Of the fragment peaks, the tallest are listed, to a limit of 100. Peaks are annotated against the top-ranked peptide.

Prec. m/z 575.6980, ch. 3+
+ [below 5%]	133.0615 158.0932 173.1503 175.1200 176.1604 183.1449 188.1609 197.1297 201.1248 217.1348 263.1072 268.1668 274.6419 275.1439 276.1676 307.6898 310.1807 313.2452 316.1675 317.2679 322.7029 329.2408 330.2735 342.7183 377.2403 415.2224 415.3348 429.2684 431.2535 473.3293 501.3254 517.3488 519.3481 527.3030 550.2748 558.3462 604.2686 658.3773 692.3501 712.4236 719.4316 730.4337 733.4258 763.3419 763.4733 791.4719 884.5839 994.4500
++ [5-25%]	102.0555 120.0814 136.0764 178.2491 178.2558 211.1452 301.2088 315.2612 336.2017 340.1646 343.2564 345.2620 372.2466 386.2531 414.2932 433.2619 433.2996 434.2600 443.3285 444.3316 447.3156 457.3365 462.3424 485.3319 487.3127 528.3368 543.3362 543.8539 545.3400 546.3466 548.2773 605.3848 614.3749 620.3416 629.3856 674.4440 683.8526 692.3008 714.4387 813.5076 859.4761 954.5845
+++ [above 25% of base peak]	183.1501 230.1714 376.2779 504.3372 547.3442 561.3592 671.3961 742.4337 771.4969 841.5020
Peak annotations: 376.28 [y1]; 447.32 [y2]; 504.34 [y3]; 561.36 [y4]; 674.44 [y5]; 771.50 [y6]; 386.25 [y6(2+)]; 884.58 [y7]; 301.21 [b1]; 372.25 [b2]; 485.33 [b3]; 614.37 [b4]; 671.40 [b5]; 742.43 [b6]; 841.50 [b7]; 954.58 [b8]; 487.31 [y3-NH3]; 457.34 [a3]; 714.44 [a6]; 813.51 [a7]; 183.15 [internal LP-CO]; 211.15 [internal LP]; 268.17 [internal PIG]; 102.06 [E immonium]; 230.17 [whole tag]
Candidate sequences:
* (+229.16)-AALEGAVLPIGGAK(+229.16) (prob. 99%)
Formula: C73[13C]8H139N17[15N]2O21; Calculated monoisotopic mass: 1724.0602 Da; Precursor error: +6.9 ppm; Share of listed intensity explained: 59%; Bonds covered: 13 of 13; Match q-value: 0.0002; Protein's organism: Desulfitobacterium hafniense; Precursor neutral mass: 1724.072 Da; Stretches of unproven order: none

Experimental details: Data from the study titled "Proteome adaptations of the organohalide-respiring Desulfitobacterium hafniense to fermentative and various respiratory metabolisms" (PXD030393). Species sampled: Desulfitobacterium hafniense DCB-2. Conditions of this sample: strain: DCB-2; material: cells; extract: OFF-Gel peptide fraction; fraction: 07. Digestion enzyme: trypsin. Instrument: Orbitrap Fusion Lumos; fragmentation: HCD.